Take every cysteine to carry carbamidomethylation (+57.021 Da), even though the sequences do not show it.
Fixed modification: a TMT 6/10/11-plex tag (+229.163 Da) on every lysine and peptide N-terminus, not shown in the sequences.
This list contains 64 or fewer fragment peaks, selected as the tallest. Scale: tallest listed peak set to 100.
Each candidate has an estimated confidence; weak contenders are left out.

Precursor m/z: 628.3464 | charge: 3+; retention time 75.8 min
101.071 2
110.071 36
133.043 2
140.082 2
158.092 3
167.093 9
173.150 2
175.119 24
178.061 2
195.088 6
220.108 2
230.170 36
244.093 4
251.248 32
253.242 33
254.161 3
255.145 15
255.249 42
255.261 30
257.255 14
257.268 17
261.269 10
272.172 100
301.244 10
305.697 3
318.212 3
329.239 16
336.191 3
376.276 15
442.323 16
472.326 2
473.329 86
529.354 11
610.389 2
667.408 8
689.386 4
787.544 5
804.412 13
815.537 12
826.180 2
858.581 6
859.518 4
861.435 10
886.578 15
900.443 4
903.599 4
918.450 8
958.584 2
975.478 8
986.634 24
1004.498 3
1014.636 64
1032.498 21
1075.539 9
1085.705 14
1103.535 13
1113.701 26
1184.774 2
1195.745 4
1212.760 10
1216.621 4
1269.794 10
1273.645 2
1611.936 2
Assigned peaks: y1 376.276, y2 473.329, y3 610.389, y3 2+ 305.697, y4 667.408, b1 329.239, b2 442.323, b3 529.354, b4 689.386, b5 804.412, b6 861.435, b7 918.450, b8 975.478, b9 1032.498, b10 1103.535, b11 1216.621, b12 1273.645, b7-H2O 900.443, a1 301.244, a9 1004.498, a10 1075.539, Imm-H 110.071, Imm-C(cam) 133.043, cleaved tag 230.170
Match: VISCDGGGGALGHPK
Confidence in the match: 99%
Also possible: none
PTMs: only the fixed ones
Theoretical neutral mass: 1882.0137 Da
Precursor error: +2.0 ppm
Intensity explained: 38%
Bond coverage: 14 of 14
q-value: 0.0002
Looks chimeric with: VKEAQVVGVQDPR, 3+, precursor 628.38. Ions: y1 175.119, y2 272.172, b3 815.537, b4 886.578, b5 1014.636, b6 1113.701, b8 1269.794

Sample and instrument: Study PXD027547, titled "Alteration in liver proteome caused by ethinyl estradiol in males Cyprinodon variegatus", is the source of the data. The analysed material came from Cyprinodon variegatus. Protease: trypsin. The mass spectrometer used for acquisition was LTQ Orbitrap Elite.